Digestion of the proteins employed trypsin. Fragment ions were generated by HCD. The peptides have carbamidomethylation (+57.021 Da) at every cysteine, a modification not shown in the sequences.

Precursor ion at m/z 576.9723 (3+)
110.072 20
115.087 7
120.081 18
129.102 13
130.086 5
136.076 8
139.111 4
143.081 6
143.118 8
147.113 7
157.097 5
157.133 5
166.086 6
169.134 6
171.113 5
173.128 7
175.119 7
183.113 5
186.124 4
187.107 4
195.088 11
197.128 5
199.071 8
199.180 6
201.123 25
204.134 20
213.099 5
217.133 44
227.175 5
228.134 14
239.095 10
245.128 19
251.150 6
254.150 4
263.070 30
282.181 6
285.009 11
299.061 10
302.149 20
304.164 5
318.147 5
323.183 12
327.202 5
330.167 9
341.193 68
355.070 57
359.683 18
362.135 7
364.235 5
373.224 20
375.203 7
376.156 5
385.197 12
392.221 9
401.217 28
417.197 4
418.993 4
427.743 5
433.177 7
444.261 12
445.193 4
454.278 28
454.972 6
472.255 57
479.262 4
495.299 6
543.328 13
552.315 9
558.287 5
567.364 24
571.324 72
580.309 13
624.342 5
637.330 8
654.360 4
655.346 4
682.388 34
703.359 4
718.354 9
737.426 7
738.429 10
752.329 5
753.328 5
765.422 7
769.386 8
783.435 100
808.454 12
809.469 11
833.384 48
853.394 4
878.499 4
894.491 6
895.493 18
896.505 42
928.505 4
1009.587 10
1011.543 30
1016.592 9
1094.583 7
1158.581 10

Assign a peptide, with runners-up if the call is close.
1. PFGVAVM(ox)DITDIIHGK, firm, 99%

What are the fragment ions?
ion	m/z
imm. H	110.072
imm. F	120.081
y1-H2O	129.102
y1-NH3	130.086
internal-VA-CO	143.118
y1	147.113
internal-GV	157.097
internal-VA	171.113
y2-H2O	186.124
y2-NH3	187.107
internal-HG	195.088
internal-II-CO	199.180
y2	204.134
a2	217.133
internal-II	227.175
internal-GVA	228.134
b2	245.128
internal-IH	251.150
internal-M(ox)D	263.070
b3	302.149
internal-FGV	304.164
internal-AVM(ox)	318.147
y3-H2O	323.183
internal-GVAV	327.202
internal-DIT	330.167
y3	341.193
internal-VM(ox)D	362.135
internal-IIH	364.235
a4	373.224
internal-FGVA	375.203
internal-M(ox)DI	376.156
y7 2+	392.221
b4	401.217
internal-AVM(ox)D	433.177
a5	444.261
internal-DITD	445.193
y4	454.278
b5	472.255
internal-DIIH	479.262
a6	543.328
y5	567.364
b6	571.324
b7-CH4SO	654.360
y6	682.388
b7	718.354
y7-H2O	765.422
b8-CH4SO	769.386
y7	783.435
b8	833.384
y9	1011.543
y10-CH4SO	1094.583
y10	1158.581

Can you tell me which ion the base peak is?
The m/z 783.435 peak is y7, meaning the last 7 residues (TDIIHGK), charge 1+.

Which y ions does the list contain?
y1, y2, y3, y4, y5, y6, y7, y9 and y10.